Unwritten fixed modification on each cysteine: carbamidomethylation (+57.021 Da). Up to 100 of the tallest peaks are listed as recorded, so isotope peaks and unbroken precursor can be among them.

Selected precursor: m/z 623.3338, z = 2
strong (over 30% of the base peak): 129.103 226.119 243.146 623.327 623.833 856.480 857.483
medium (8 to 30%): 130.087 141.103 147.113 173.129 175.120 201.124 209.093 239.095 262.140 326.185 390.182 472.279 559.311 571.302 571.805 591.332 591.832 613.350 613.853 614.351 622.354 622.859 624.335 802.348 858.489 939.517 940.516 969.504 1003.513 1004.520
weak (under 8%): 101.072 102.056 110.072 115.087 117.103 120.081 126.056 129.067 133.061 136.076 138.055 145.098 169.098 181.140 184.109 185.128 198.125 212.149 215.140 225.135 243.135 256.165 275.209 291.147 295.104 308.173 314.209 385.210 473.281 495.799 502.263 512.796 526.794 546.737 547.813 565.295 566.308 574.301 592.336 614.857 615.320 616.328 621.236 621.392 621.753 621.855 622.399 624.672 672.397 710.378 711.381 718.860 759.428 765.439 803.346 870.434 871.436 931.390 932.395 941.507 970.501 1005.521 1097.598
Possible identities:
1. NKM[+15.9949]PSLSPIDK | 0.99
Molecular formula: C53H92N14O18S | Calculated monoisotopic mass: 1244.6435 Da | Mass error: +7.7 ppm | Taxon: Homo sapiens | Stretches of unproven order: P8-I9
Peak annotations:
147.113 y1
262.140 y2
472.279 y4
559.311 y5
672.397 y6
759.428 y7
856.480 y8
1003.513 y9
502.263 y9²⁺
566.308 y10²⁺
243.146 b2
390.182 b3
129.103 y1-H2O
130.087 y1-NH3
939.517 y9-CH4SO
225.135 b2-H2O
226.119 b2-NH3
326.185 b3-CH4SO
591.332 p-CH4SO²⁺
623.327 p²⁺
173.129 int SL-CO
201.124 int SL
385.210 int PSLS
473.281 y4 13C
591.832 p-CH4SO²⁺ 13C
592.336 p-CH4SO²⁺ 13C2
623.833 p²⁺ 13C
624.335 p²⁺ 13C2
857.483 y8 13C
858.489 y8 13C2
940.516 y9-CH4SO 13C
1004.520 y9 13C
1005.521 y9 13C2

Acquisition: The sample was sourced from Homo sapiens. Peptides were produced with trypsin as the protease. How were the ions fragmented? By HCD.